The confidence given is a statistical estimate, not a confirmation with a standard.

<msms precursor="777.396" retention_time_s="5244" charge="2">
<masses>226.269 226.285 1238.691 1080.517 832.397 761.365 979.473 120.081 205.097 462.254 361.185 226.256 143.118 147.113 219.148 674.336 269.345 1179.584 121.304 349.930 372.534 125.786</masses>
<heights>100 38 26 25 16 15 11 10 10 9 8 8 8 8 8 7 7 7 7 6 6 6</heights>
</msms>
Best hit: GIGFVTFASPDSVEK 0.99
Mods: none | Molecular formula: C71H108N16O23 | Matched intensity: 31% | Bonds covered: 7 of 14 | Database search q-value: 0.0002
Labelled peaks: 147.11 [y1], 462.25 [y4], 674.34 [y6], 761.37 [y7], 832.40 [y8], 979.47 [y9], 1080.52 [y10], 143.12 [a2], 120.08 [Imm-F]

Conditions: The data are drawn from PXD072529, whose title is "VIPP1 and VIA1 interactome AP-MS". The study's record names Synechocystis sp. PCC 6803 and Chlamydomonas reinhardtii. The sample: extract: co-immunoprecipitation eluate, in-gel trypsin digest. Protease: trypsin. Acquired with HCD fragmentation.